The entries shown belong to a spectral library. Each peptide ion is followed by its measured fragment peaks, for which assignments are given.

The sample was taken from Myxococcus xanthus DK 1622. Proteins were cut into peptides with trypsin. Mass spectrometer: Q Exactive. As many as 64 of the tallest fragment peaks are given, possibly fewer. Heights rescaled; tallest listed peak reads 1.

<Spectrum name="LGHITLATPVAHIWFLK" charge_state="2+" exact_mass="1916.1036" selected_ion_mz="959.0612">
<ms2>
  <Peak peak_mz="136.08" height="0.04"/>
  <Peak peak_mz="147.11" height="0.04" annotation="y1"/>
  <Peak peak_mz="175.12" height="0.07"/>
  <Peak peak_mz="214.12" height="0.05"/>
  <Peak peak_mz="223.16" height="0.11" annotation="internal HI-CO"/>
  <Peak peak_mz="251.15" height="0.10" annotation="internal HI"/>
  <Peak peak_mz="260.20" height="0.06" annotation="y2"/>
  <Peak peak_mz="263.14" height="0.08"/>
  <Peak peak_mz="280.18" height="0.05" annotation="a3"/>
  <Peak peak_mz="290.16" height="0.08" annotation="b3-H2O"/>
  <Peak peak_mz="308.17" height="1.00" annotation="b3"/>
  <Peak peak_mz="334.18" height="0.04"/>
  <Peak peak_mz="352.19" height="0.11"/>
  <Peak peak_mz="387.16" height="0.04"/>
  <Peak peak_mz="391.21" height="0.05"/>
  <Peak peak_mz="393.26" height="0.16" annotation="a4"/>
  <Peak peak_mz="407.26" height="0.05" annotation="y3"/>
  <Peak peak_mz="409.22" height="0.04" annotation="internal GHIT"/>
  <Peak peak_mz="421.26" height="0.24" annotation="b4"/>
  <Peak peak_mz="494.31" height="0.05" annotation="a5"/>
  <Peak peak_mz="504.29" height="0.16" annotation="b5-H2O"/>
  <Peak peak_mz="518.31" height="0.05" annotation="internal PVAHI"/>
  <Peak peak_mz="522.30" height="0.15" annotation="b5"/>
  <Peak peak_mz="593.34" height="0.19" annotation="y4"/>
  <Peak peak_mz="606.35" height="0.08" annotation="b12^2"/>
  <Peak peak_mz="607.39" height="0.05" annotation="a6"/>
  <Peak peak_mz="612.38" height="0.22"/>
  <Peak peak_mz="617.38" height="0.11" annotation="b6-H2O"/>
  <Peak peak_mz="619.36" height="0.04"/>
  <Peak peak_mz="635.39" height="0.11" annotation="b6"/>
  <Peak peak_mz="636.38" height="0.04"/>
  <Peak peak_mz="662.89" height="0.03" annotation="b13^2"/>
  <Peak peak_mz="671.39" height="0.04"/>
  <Peak peak_mz="688.42" height="0.04" annotation="b7-H2O"/>
  <Peak peak_mz="690.39" height="0.05"/>
  <Peak peak_mz="706.43" height="0.19" annotation="b7"/>
  <Peak peak_mz="725.47" height="0.03"/>
  <Peak peak_mz="789.46" height="0.05" annotation="b8-H2O"/>
  <Peak peak_mz="791.44" height="0.04"/>
  <Peak peak_mz="807.48" height="0.08" annotation="b8"/>
  <Peak peak_mz="819.41" height="0.03"/>
  <Peak peak_mz="829.47" height="0.04" annotation="b15^2"/>
  <Peak peak_mz="841.48" height="0.03"/>
  <Peak peak_mz="843.49" height="0.06" annotation="y6"/>
  <Peak peak_mz="851.46" height="0.04"/>
  <Peak peak_mz="904.53" height="0.07" annotation="b9"/>
  <Peak peak_mz="914.53" height="0.04" annotation="y7"/>
  <Peak peak_mz="950.06" height="0.03" annotation="prec-H2O^2"/>
  <Peak peak_mz="950.55" height="0.04" annotation="prec-NH3^2"/>
  <Peak peak_mz="964.53" height="0.04"/>
  <Peak peak_mz="1023.54" height="0.03"/>
  <Peak peak_mz="1026.63" height="0.04"/>
  <Peak peak_mz="1110.65" height="0.23" annotation="y9"/>
  <Peak peak_mz="1136.62" height="0.04"/>
  <Peak peak_mz="1211.69" height="0.18" annotation="b12"/>
  <Peak peak_mz="1237.66" height="0.03"/>
  <Peak peak_mz="1282.73" height="0.24" annotation="y11"/>
  <Peak peak_mz="1345.75" height="0.04"/>
  <Peak peak_mz="1350.76" height="0.04"/>
  <Peak peak_mz="1395.82" height="0.11" annotation="y12"/>
  <Peak peak_mz="1432.78" height="0.13"/>
  <Peak peak_mz="1479.85" height="0.03" annotation="y13-NH3"/>
  <Peak peak_mz="1496.86" height="0.29" annotation="y13"/>
  <Peak peak_mz="1609.95" height="0.07" annotation="y14"/>
</ms2>
</Spectrum>
Certainty: very high, 99%

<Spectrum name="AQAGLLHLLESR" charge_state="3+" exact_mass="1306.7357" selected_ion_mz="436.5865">
<ms2>
  <Peak peak_mz="101.07" height="0.08" annotation="imm(Q)"/>
  <Peak peak_mz="110.07" height="1.00" annotation="imm(H)"/>
  <Peak peak_mz="112.09" height="0.11" annotation="imm(R-NH3)"/>
  <Peak peak_mz="115.05" height="0.08"/>
  <Peak peak_mz="120.08" height="0.62"/>
  <Peak peak_mz="129.10" height="0.16"/>
  <Peak peak_mz="130.07" height="0.08"/>
  <Peak peak_mz="132.08" height="0.13"/>
  <Peak peak_mz="143.12" height="0.16"/>
  <Peak peak_mz="155.08" height="0.23"/>
  <Peak peak_mz="158.09" height="0.12" annotation="y1-NH3"/>
  <Peak peak_mz="159.09" height="0.30"/>
  <Peak peak_mz="166.05" height="0.36"/>
  <Peak peak_mz="169.13" height="0.29"/>
  <Peak peak_mz="170.06" height="0.16"/>
  <Peak peak_mz="172.11" height="0.12" annotation="a2"/>
  <Peak peak_mz="175.12" height="0.52" annotation="y1"/>
  <Peak peak_mz="183.08" height="0.79" annotation="b2-NH3"/>
  <Peak peak_mz="187.09" height="0.15"/>
  <Peak peak_mz="187.14" height="0.18"/>
  <Peak peak_mz="197.13" height="0.09"/>
  <Peak peak_mz="199.18" height="0.10"/>
  <Peak peak_mz="200.10" height="0.82" annotation="b2"/>
  <Peak peak_mz="207.11" height="0.24"/>
  <Peak peak_mz="217.14" height="0.26"/>
  <Peak peak_mz="223.15" height="0.15" annotation="internal LH-CO"/>
  <Peak peak_mz="234.12" height="0.07"/>
  <Peak peak_mz="242.15" height="0.44" annotation="internal AGL"/>
  <Peak peak_mz="245.13" height="0.12"/>
  <Peak peak_mz="246.12" height="0.23"/>
  <Peak peak_mz="251.15" height="0.37" annotation="internal LH"/>
  <Peak peak_mz="262.15" height="0.81" annotation="y2"/>
  <Peak peak_mz="267.15" height="0.09"/>
  <Peak peak_mz="274.12" height="0.19"/>
  <Peak peak_mz="319.11" height="0.07"/>
  <Peak peak_mz="325.19" height="0.16"/>
  <Peak peak_mz="353.18" height="0.08"/>
  <Peak peak_mz="377.71" height="0.84" annotation="y6^2"/>
  <Peak peak_mz="385.26" height="0.13"/>
  <Peak peak_mz="391.19" height="0.24" annotation="y3"/>
  <Peak peak_mz="403.23" height="0.11"/>
  <Peak peak_mz="423.24" height="0.13" annotation="b5-H2O"/>
  <Peak peak_mz="434.26" height="0.33" annotation="y7^2"/>
  <Peak peak_mz="464.30" height="0.10"/>
  <Peak peak_mz="484.32" height="0.09"/>
  <Peak peak_mz="492.29" height="0.17"/>
  <Peak peak_mz="504.28" height="0.67" annotation="y4"/>
  <Peak peak_mz="508.29" height="0.07"/>
  <Peak peak_mz="516.31" height="0.14"/>
  <Peak peak_mz="519.31" height="0.30" annotation="y9^2"/>
  <Peak peak_mz="554.83" height="0.43" annotation="y10^2"/>
  <Peak peak_mz="570.30" height="0.09"/>
  <Peak peak_mz="579.33" height="0.10"/>
  <Peak peak_mz="597.41" height="0.29"/>
  <Peak peak_mz="603.32" height="0.12"/>
  <Peak peak_mz="605.38" height="0.08"/>
  <Peak peak_mz="610.34" height="0.26" annotation="y11-NH3^2"/>
  <Peak peak_mz="617.36" height="0.98" annotation="y5"/>
  <Peak peak_mz="629.40" height="0.32"/>
  <Peak peak_mz="685.33" height="0.15"/>
  <Peak peak_mz="754.42" height="0.90" annotation="y6"/>
  <Peak peak_mz="760.44" height="0.10"/>
  <Peak peak_mz="860.49" height="0.08"/>
  <Peak peak_mz="867.50" height="0.25" annotation="y7"/>
</ms2>
</Spectrum>
Certainty: very high, 99%

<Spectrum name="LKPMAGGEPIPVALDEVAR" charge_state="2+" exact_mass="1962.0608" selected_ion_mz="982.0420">
<ms2>
  <Peak peak_mz="153.10" height="0.07"/>
  <Peak peak_mz="173.13" height="0.12"/>
  <Peak peak_mz="175.12" height="0.15" annotation="y1"/>
  <Peak peak_mz="183.15" height="0.22" annotation="internal PI-CO"/>
  <Peak peak_mz="200.14" height="0.03"/>
  <Peak peak_mz="201.11" height="0.14" annotation="internal PM-CO"/>
  <Peak peak_mz="201.12" height="0.07"/>
  <Peak peak_mz="211.14" height="0.16" annotation="internal PI"/>
  <Peak peak_mz="229.10" height="0.15" annotation="internal PM"/>
  <Peak peak_mz="233.13" height="0.14"/>
  <Peak peak_mz="242.19" height="0.03" annotation="b2"/>
  <Peak peak_mz="246.16" height="0.16" annotation="y2"/>
  <Peak peak_mz="254.15" height="0.05"/>
  <Peak peak_mz="261.12" height="0.14"/>
  <Peak peak_mz="298.18" height="0.05"/>
  <Peak peak_mz="300.14" height="0.19" annotation="internal PMA"/>
  <Peak peak_mz="315.13" height="0.07" annotation="internal AGGE"/>
  <Peak peak_mz="317.15" height="0.03"/>
  <Peak peak_mz="357.16" height="0.07" annotation="internal PMAG"/>
  <Peak peak_mz="385.19" height="0.08"/>
  <Peak peak_mz="390.16" height="0.09"/>
  <Peak peak_mz="446.17" height="0.03"/>
  <Peak peak_mz="456.23" height="0.08"/>
  <Peak peak_mz="474.27" height="0.11" annotation="y4"/>
  <Peak peak_mz="505.19" height="0.24"/>
  <Peak peak_mz="515.23" height="0.08"/>
  <Peak peak_mz="521.08" height="0.06"/>
  <Peak peak_mz="524.29" height="0.05" annotation="b5-NH3"/>
  <Peak peak_mz="543.22" height="0.44" annotation="internal PMAGGE"/>
  <Peak peak_mz="587.32" height="0.07" annotation="b12-NH3^2"/>
  <Peak peak_mz="640.27" height="0.06"/>
  <Peak peak_mz="699.32" height="0.06"/>
  <Peak peak_mz="702.38" height="0.03" annotation="y6"/>
  <Peak peak_mz="715.33" height="0.03"/>
  <Peak peak_mz="753.36" height="0.17"/>
  <Peak peak_mz="773.41" height="0.12" annotation="y7"/>
  <Peak peak_mz="776.38" height="0.27"/>
  <Peak peak_mz="784.40" height="0.13" annotation="b8"/>
  <Peak peak_mz="823.40" height="0.09"/>
  <Peak peak_mz="851.44" height="0.06"/>
  <Peak peak_mz="852.44" height="0.07" annotation="y17-H2O^2"/>
  <Peak peak_mz="861.45" height="0.69" annotation="y17^2"/>
  <Peak peak_mz="881.45" height="0.03" annotation="b9"/>
  <Peak peak_mz="925.50" height="0.10" annotation="y18^2"/>
  <Peak peak_mz="969.54" height="0.59" annotation="y9"/>
  <Peak peak_mz="994.55" height="0.17" annotation="b10"/>
  <Peak peak_mz="1035.47" height="0.15"/>
  <Peak peak_mz="1047.56" height="0.37"/>
  <Peak peak_mz="1126.51" height="0.03"/>
  <Peak peak_mz="1162.59" height="0.12"/>
  <Peak peak_mz="1179.67" height="1.00" annotation="y11"/>
  <Peak peak_mz="1204.69" height="0.09"/>
  <Peak peak_mz="1257.56" height="0.03"/>
  <Peak peak_mz="1291.64" height="0.10"/>
  <Peak peak_mz="1308.71" height="0.08" annotation="y12"/>
  <Peak peak_mz="1365.74" height="0.11" annotation="y13"/>
  <Peak peak_mz="1422.75" height="0.34" annotation="y14"/>
  <Peak peak_mz="1493.79" height="0.25" annotation="y15"/>
  <Peak peak_mz="1494.83" height="0.09"/>
  <Peak peak_mz="1551.75" height="0.26"/>
  <Peak peak_mz="1553.72" height="0.05"/>
  <Peak peak_mz="1624.83" height="0.05" annotation="y16"/>
  <Peak peak_mz="1721.89" height="0.18" annotation="y17"/>
  <Peak peak_mz="1761.87" height="0.06"/>
</ms2>
</Spectrum>
Certainty: very high, 99%